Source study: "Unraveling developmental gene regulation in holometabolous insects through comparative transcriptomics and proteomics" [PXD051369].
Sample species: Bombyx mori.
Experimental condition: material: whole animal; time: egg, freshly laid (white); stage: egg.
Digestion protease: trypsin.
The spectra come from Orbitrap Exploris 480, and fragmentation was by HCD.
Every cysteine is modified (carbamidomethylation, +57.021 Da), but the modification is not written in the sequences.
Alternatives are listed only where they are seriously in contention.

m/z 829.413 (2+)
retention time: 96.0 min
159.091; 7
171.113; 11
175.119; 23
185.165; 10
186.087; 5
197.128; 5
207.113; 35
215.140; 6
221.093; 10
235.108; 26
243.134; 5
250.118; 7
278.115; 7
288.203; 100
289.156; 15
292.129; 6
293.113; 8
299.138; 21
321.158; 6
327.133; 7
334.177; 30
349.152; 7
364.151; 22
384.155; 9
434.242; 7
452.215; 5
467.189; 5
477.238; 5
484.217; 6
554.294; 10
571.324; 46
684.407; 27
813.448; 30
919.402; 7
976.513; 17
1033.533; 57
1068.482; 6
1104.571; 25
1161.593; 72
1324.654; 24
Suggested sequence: GLYYGAGYELPADLR
Confidence: firm
Explained intensity: 76%
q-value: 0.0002
Order taken from the database: G1-L2, P11-D13
Fragment assignments:
288.203,y2
1161.593,y11
1033.533,y9
571.324,y5
813.448,y7
334.177,b3
684.407,y6
1104.571,y10
1324.654,y12
175.119,y1
299.138,internal-YY-28
976.513,y8
171.113,b2
221.093,internal-YG
554.294,y5-17
384.155,internal-YYG
293.113,internal-YE
349.152,internal-YGAG
327.133,internal-YY
215.140,internal-EL-28
292.129,internal-YGA
186.087,internal-GAG
243.134,internal-EL